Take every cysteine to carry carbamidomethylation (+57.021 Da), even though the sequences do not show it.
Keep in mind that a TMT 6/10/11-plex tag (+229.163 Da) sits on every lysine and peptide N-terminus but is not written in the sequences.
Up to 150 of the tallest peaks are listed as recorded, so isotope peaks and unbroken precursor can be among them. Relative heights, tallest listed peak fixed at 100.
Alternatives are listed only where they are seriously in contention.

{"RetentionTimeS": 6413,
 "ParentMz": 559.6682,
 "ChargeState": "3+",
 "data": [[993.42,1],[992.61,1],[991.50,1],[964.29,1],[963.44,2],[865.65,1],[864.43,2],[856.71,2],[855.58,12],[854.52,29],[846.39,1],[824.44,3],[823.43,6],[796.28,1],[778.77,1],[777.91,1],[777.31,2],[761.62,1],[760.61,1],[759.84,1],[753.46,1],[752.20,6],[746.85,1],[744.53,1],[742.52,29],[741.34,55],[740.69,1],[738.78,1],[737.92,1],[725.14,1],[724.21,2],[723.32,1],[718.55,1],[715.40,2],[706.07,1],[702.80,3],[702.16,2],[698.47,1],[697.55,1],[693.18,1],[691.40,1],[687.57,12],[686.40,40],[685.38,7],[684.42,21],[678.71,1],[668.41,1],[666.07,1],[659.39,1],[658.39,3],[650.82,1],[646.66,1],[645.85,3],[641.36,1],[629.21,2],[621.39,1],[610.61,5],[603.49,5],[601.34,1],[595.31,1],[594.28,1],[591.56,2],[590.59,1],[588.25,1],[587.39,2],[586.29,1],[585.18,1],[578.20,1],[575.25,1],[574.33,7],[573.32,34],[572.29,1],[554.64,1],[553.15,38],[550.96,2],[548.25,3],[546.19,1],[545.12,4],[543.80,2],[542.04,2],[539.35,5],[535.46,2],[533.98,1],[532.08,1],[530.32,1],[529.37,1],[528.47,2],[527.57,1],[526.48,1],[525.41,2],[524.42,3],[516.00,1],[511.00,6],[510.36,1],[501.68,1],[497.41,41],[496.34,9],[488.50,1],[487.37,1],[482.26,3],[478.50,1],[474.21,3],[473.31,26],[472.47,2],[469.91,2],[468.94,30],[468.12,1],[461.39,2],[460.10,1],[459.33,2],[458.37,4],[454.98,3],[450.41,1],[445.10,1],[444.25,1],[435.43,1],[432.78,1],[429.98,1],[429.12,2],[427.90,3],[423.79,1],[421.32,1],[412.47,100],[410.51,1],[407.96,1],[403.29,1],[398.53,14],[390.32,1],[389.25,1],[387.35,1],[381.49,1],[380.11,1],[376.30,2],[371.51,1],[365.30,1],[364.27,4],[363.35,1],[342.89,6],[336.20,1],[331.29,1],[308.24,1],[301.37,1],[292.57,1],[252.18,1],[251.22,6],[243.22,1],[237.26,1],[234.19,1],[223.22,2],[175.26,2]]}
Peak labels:
- y4, 458.37
- y6, 684.42
- y6^2, 342.89
- y7, 741.34
- y8, 854.52
- y8^2, 427.90
- y9^2, 496.34
- y10^2, 553.15
- b3, 573.32
- b4, 686.40
- b5, 823.43
- b5^2, 412.47
- b6^2, 468.94
- b7^2, 497.41
- b10^2, 645.85
- a4, 658.39
- y4 isotope, 459.33
- b3 isotope, 574.33
- y6 isotope, 685.38
- b4 isotope, 687.57
- y7 isotope, 742.52
- b5 isotope, 824.44
- y8 isotope, 855.58
Top hit: TLEIHLGPEALVR (secure, 99%)
Modified residues: only the fixed ones
Calculated mass: 1675.9824 Da
Mass error: +0.2 ppm
Matched intensity: 69%
Bond coverage: 7 of 12
From protein: Golgin subfamily A member 7/ERF4 domain-containing protein (PAPYR_5346, A0ABQ8UKR8)

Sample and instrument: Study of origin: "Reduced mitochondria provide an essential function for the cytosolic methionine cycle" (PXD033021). The sample was obtained from Paratrimastix pyriformis. Recorded for this sample: material: cells; tmt channels: differential centrifugation subcellular fractions (LOPIT). The protease used was trypsin. Instrument: Orbitrap Fusion; fragmentation: CID. Fragment masses are of low resolution, good to about 0.5 m/z.